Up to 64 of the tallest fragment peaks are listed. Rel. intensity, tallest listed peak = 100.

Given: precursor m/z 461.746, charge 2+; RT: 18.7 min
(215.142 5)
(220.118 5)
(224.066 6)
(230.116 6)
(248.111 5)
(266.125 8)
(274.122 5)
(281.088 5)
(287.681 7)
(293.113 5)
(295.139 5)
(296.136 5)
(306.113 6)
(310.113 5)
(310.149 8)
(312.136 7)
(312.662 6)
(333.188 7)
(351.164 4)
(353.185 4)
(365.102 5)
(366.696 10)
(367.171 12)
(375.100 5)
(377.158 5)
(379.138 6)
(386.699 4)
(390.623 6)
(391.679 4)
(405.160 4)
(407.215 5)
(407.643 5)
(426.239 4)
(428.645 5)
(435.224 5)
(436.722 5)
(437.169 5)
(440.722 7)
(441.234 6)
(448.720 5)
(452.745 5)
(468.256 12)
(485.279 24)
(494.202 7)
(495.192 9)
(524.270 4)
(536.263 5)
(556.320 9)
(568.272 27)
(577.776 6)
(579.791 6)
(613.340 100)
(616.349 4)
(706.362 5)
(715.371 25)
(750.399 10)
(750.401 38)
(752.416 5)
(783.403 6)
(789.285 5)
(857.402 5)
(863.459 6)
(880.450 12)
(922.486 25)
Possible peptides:
1. ATHGAPNVR (confident)
Intensity explained: 42%
Backbone bonds with an ion: 4 of 8
From protein: Glutamine--fructose-6-phosphate aminotransferase [isomerizing] (glmS, Q9ABV2)
Residues: 75-83
Protein's organism: Caulobacter vibrioides
Precursor neutral mass: 921.477 Da
Termini: one end was not made by the enzyme
Assignments: 613.340 (y6), 750.401 (y7), 922.486 (precursor), 485.279 (y4), 367.171 (b4), 468.256 (y4-NH3), 556.320 (y5), 266.125 (int. HGA), 310.149 (b3), 452.745 (precursor-H2O++), 296.136 (int. THG)

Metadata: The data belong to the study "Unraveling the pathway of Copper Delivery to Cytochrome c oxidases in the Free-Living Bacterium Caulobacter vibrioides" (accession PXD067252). The sample originates from Caulobacter vibrioides NA1000. Sample conditions: strain: NA1000; material: whole cells. Digested with trypsin. Note that the instrument was timsTOF Pro.